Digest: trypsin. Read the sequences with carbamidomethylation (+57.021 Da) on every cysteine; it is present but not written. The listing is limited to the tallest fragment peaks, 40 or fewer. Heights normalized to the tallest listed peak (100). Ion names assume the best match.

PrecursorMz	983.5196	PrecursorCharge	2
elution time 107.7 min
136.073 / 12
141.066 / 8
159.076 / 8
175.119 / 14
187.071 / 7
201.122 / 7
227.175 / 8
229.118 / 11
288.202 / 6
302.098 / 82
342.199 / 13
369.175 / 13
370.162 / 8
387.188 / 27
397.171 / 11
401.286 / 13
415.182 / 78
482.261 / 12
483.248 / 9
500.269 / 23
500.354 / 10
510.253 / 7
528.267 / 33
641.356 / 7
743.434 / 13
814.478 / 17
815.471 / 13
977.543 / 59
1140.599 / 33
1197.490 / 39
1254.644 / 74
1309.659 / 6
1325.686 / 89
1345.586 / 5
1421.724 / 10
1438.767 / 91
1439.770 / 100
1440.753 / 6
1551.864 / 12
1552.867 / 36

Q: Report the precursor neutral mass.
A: It is 1965.025 Da, since (m/z − 1.00728) × 2 gives that value.

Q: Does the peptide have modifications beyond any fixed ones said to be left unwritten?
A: Yes. Modification(s): deamidation on N1.

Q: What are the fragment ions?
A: y1 175.119, y2 288.202, y3 401.286, y4 500.354, y6 743.434, y7 814.478, y8 977.543, y9 1140.599, y10 1254.644, y11 1325.686, y12 1438.767, y13 1551.864, b2 187.071, b3 302.098, b4 415.182, b5 528.267, b6 641.356, y12-NH3 1421.724, b4-H2O 397.171, b5-H2O 510.253, a2 159.076, a4 387.188, a5 500.269, DL-CO internal 201.122, LI internal 227.175, DL internal 229.118, DLI internal 342.199, imm. Y 136.073, y12 M+1 1439.770

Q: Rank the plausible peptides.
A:
* N(deam)ADLILANYYANEVLLR (0.98)

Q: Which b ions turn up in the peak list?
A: b2, b3, b4, b5 and b6.

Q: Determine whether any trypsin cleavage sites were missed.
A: None.

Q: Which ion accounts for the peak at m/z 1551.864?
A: The m/z 1551.864 peak is y13, meaning the last 13 residues (ILANYYANEVLLR), charge 1+.